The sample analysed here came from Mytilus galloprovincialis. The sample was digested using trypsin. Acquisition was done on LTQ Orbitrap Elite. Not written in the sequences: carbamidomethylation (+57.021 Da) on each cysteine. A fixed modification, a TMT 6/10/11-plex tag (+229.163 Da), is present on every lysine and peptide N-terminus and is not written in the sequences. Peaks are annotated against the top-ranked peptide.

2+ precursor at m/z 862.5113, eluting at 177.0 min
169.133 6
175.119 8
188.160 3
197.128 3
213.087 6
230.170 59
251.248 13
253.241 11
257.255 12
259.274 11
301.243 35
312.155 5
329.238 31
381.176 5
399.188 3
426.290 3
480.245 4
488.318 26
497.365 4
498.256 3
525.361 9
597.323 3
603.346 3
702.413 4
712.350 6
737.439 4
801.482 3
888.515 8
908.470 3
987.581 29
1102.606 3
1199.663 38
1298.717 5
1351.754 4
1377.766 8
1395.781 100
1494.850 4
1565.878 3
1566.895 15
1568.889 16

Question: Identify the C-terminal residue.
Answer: Arginine [R].

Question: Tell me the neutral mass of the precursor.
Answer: 1723.008 Da, found by subtracting 1.00728 from the m/z and multiplying the difference by 2.

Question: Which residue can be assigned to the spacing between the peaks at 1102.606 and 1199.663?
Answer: It works out to 97.057, which fits proline (P) (residue mass 97.053).

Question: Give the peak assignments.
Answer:
169.13 → int. PV-CO
175.12 → y1
197.13 → int. PV
213.09 → int. PD
230.17 → tag ion
301.24 → a1
312.16 → int. VPD
329.24 → b1
399.19 → int. PDVS
426.29 → b2
488.32 → y4
497.37 → a3
498.26 → int. PDVSV
525.36 → b3
597.32 → int. PDVSVV
603.35 → y5
702.41 → y6
737.44 → b5
801.48 → y7
888.52 → y8
987.58 → y9
1102.61 → y10
1199.66 → y11
1377.77 → y13-H2O
1395.78 → y13

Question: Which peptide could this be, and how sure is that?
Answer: VPVPDVSVVDLTVR (prob. 99%)

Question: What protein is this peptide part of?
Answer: Glyceraldehyde-3-phosphate dehydrogenase (MGAL_10B004219, A0A8B6DZ81), residues 233 to 246; it is shared, with other genes numbering 1.